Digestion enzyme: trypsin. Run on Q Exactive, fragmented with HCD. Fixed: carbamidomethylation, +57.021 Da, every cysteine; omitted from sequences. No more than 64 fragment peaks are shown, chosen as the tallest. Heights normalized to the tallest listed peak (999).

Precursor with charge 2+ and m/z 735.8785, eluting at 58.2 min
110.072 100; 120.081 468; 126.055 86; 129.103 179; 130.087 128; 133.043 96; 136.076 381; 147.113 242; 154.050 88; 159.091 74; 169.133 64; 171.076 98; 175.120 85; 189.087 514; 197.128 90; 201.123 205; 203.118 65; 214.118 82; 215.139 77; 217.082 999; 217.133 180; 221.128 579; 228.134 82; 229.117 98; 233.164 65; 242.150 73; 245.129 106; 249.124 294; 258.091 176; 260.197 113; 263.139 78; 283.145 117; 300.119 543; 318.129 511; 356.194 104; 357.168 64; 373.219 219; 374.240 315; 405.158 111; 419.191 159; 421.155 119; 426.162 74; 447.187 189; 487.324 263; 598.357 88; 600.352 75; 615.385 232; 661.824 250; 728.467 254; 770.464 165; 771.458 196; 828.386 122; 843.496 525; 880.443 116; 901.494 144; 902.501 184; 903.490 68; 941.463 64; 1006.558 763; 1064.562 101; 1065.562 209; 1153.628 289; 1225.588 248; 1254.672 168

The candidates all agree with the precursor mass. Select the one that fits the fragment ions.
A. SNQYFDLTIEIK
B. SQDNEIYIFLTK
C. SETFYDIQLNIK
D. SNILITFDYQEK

The peptide is SETFYDIQLNIK (C).

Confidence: 99%
Annotation: [(217.082, "b2"), (1006.558, "y8"), (221.128, "TF-CO internal"), (300.119, "b3-H2O"), (843.496, "y7"), (189.087, "a2"), (318.129, "b3"), (120.081, "F immonium"), (136.076, "Y immonium"), (374.240, "y3"), (249.124, "TF internal"), (1153.628, "y9"), (487.324, "y4"), (728.467, "y6"), (147.113, "y1"), (615.385, "y5"), (201.123, "DI-CO internal"), (447.187, "b4-H2O"), (129.103, "y1-H2O"), (1254.672, "y10"), (130.087, "y1-NH3"), (260.197, "y2"), (356.194, "QLN internal"), (229.117, "DI internal"), (598.357, "y5-NH3"), (228.134, "LN internal"), (242.150, "IQ internal")]